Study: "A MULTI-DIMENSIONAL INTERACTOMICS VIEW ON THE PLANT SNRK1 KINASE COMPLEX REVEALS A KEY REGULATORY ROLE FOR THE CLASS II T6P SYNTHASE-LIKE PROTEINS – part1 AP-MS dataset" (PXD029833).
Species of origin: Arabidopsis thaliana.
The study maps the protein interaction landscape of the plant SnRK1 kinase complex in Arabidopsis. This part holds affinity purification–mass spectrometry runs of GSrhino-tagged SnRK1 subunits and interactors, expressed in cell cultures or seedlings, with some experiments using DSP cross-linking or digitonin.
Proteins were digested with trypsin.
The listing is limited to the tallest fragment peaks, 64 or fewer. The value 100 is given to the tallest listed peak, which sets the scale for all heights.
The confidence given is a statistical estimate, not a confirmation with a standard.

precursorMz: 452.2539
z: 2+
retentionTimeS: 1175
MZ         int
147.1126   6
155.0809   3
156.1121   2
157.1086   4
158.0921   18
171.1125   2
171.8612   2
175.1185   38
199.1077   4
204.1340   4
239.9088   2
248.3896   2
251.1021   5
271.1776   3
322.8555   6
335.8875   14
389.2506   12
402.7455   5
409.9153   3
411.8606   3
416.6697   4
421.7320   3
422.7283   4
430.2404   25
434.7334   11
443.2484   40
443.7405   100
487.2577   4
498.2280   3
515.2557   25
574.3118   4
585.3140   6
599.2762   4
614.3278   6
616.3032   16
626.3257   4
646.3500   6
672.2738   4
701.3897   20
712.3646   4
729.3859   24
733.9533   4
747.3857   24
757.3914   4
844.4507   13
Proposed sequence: RTQETLR (firm, 98%)
PTMs: none | Theoretical neutral mass: 902.4934 Da | Precursor error: -0.1 ppm | Share of listed intensity explained: 64% | Neutral mass: 902.493 Da
Fragment matches: y1-H2O+ = 157.1086; y1-NH3+ = 158.0921; y1+ = 175.1185; y2-NH3+ = 271.1776; y3+ = 389.2506; precursor-H2O++ = 443.2484; precursor-NH3++ = 443.7405; a4+ = 487.2577; b4-NH3+ = 498.2280; b4+ = 515.2557; b5-NH3+ = 599.2762; b5+ = 616.3032; y5+ = 646.3500; a6+ = 701.3897; b6-NH3+ = 712.3646; b6+ = 729.3859